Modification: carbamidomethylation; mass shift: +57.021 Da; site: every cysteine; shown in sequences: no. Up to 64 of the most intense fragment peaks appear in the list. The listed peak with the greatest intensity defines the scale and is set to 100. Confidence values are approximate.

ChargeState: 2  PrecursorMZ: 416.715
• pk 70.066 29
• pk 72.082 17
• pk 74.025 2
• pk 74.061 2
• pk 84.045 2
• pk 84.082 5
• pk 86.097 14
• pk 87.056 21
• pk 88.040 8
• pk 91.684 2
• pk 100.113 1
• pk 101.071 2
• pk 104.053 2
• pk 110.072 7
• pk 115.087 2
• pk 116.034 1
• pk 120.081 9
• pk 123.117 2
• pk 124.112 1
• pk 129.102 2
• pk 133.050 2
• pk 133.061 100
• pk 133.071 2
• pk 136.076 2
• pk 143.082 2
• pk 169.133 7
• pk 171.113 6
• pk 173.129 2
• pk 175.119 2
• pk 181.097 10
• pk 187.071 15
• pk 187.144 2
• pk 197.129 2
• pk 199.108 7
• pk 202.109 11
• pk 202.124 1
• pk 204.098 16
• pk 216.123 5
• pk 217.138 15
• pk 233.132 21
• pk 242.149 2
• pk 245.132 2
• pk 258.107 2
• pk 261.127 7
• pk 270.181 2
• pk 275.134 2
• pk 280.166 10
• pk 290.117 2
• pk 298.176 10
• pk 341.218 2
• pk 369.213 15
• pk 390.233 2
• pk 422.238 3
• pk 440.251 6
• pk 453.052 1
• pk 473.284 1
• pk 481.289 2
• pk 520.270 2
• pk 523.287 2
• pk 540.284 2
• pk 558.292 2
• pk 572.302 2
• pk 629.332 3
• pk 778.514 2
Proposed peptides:
1) M[Oxidation]IPTVAAN | very likely, 95%
Mods: oxidation on M1
Molecular formula: C35H61N9O12S
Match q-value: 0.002
Taxon: Homo sapiens
Cleavage: one end was not made by the enzyme
Order not shown by the fragments: M1-I2, P3-V5
Interpreted peaks:
- 70.066: Imm-P
- 72.082: Imm-V
- 74.061: Imm-T
- 86.097: Imm-L/I
- 87.056: Imm-N
- 104.053: Imm-M
- 115.087: int AA-CO
- 116.034: y1-NH3
- 133.061: y1
- 143.082: int AA
- 171.113: int VA
- 181.097: int PT-H2O
- 187.071: y2-NH3
- 197.129: b2-CH4SO
- 199.108: int PT
- 204.098: y2
- 233.132: a2
- 242.149: int VAA
- 258.107: y3-NH3
- 261.127: b2
- 275.134: y3
- 280.166: int PTV-H2O
- 298.176: int PTV
- 369.213: int PTVA
- 440.251: int PTVAA
- 540.284: b5-H2O
- 558.292: b5
- 572.302: y6
- 629.332: b6

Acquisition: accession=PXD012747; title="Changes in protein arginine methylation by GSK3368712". Species of origin: Homo sapiens. Proteins were subjected to digestion with trypsin. For these spectra the fragmentation method was HCD.